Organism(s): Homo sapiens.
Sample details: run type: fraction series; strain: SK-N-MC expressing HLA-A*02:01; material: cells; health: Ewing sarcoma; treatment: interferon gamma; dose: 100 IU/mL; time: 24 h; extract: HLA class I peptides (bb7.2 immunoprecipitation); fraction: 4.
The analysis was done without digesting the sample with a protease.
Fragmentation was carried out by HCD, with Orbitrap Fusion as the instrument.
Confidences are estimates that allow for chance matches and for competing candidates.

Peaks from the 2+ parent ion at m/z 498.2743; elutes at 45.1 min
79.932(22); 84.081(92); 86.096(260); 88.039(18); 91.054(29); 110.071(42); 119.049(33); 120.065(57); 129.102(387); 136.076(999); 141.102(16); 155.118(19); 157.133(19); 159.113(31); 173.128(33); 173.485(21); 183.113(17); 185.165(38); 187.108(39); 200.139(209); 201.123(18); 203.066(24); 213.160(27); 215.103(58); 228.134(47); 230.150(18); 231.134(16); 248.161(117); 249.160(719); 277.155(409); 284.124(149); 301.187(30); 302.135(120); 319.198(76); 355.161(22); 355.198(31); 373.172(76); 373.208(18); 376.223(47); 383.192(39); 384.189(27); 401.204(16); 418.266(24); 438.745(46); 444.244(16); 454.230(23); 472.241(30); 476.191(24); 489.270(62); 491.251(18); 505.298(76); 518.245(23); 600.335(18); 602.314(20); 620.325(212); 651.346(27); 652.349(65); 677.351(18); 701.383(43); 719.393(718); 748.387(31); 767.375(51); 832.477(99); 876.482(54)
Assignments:
m/z 84.081: immonium K-NH3
m/z 86.096: immonium L/I
m/z 88.039: immonium D
m/z 120.065: y1
m/z 136.076: immonium Y
m/z 159.113: int SV-CO
m/z 185.165: int LV-CO
m/z 187.108: int SV
m/z 200.139: int AK
m/z 201.123: y4-NH3(2+)
m/z 203.066: int DS
m/z 213.160: int LV
m/z 215.103: int VD
m/z 230.150: y2-H2O
m/z 231.134: y2-NH3
m/z 248.161: y2
m/z 249.160: a2
m/z 277.155: b2
m/z 284.124: int VDS-H2O
m/z 301.187: y3-H2O
m/z 302.135: int VDS
m/z 319.198: y3
m/z 373.172: int DSVA
m/z 376.223: b3
m/z 401.204: int VDSV
m/z 418.266: y4
m/z 438.745: b8(2+)
m/z 489.270: p-H2O(2+)
m/z 491.251: b4
m/z 505.298: y5
m/z 602.314: y6-H2O
m/z 620.325: y6
m/z 677.351: b6
m/z 701.383: y7-H2O
m/z 719.393: y7
m/z 748.387: b7
m/z 832.477: y8
m/z 876.482: b8
Suggested sequence: YLVDSVAKT
Confidence in the match: almost certain, 99%
Mods: none
Molecular formula: C45H74N10O15
Precursor error: +0.5 ppm
Explained intensity: 82%
Bond coverage: 8 of 8